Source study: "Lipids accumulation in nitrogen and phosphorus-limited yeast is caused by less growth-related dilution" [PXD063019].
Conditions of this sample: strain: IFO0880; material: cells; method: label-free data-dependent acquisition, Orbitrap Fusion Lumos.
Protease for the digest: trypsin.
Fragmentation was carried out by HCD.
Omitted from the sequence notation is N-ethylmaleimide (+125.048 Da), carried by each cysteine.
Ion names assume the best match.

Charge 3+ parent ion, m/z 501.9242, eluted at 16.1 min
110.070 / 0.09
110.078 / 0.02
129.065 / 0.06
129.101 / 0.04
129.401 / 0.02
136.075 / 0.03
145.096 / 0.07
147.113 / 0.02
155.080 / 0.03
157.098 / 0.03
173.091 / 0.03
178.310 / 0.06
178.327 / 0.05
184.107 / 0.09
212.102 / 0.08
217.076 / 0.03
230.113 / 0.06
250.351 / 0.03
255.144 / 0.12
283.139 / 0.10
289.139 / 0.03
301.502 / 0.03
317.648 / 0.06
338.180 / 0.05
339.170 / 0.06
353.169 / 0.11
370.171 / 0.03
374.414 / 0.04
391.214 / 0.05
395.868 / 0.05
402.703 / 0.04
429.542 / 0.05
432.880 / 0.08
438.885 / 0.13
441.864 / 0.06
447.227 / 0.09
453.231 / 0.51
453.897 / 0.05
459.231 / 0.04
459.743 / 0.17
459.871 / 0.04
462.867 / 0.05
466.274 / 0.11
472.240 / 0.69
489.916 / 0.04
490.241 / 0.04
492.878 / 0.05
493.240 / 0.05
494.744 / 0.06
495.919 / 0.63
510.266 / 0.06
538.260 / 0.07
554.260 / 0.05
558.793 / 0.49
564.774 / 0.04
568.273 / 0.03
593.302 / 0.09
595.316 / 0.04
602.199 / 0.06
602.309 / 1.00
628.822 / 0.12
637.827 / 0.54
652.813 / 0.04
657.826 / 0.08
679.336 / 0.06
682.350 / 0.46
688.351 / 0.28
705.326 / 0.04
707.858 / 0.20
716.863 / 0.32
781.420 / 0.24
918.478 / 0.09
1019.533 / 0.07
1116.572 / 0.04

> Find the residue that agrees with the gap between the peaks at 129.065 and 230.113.
gap=101.048; residue=threonine (T); residue mass=101.048

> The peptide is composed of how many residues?
14 residues.

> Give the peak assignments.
{"147.11": "y1+", "466.27": "y3+", "595.32": "y4+", "682.35": "y5+", "781.42": "y6+", "391.21": "y6++", "918.48": "y7+", "459.74": "y7++", "1019.53": "y8+", "510.27": "y8++", "1116.57": "y9+", "558.79": "y9++", "602.31": "y10++", "637.83": "y11++", "688.35": "y12++", "716.86": "y13++", "129.07": "b2+", "230.11": "b3+", "129.10": "y1-H2O+", "593.30": "y10-H2O++", "628.82": "y11-H2O++", "707.86": "y13-H2O++", "212.10": "b3-H2O+", "283.14": "b4-H2O+", "370.17": "b5-H2O+", "568.27": "b7-H2O+", "705.33": "b8-H2O+", "353.17": "b8-H2O++", "402.70": "b9-H2O++", "495.92": "prec-H2O+++", "145.10": "TA-CO internal", "155.08": "TA-H2O internal", "173.09": "TA internal", "338.18": "THV internal", "110.07": "Imm-H", "136.08": "Imm-Y"}

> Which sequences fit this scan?
AGTASPTHVSEYRK
ID confidence: 0.99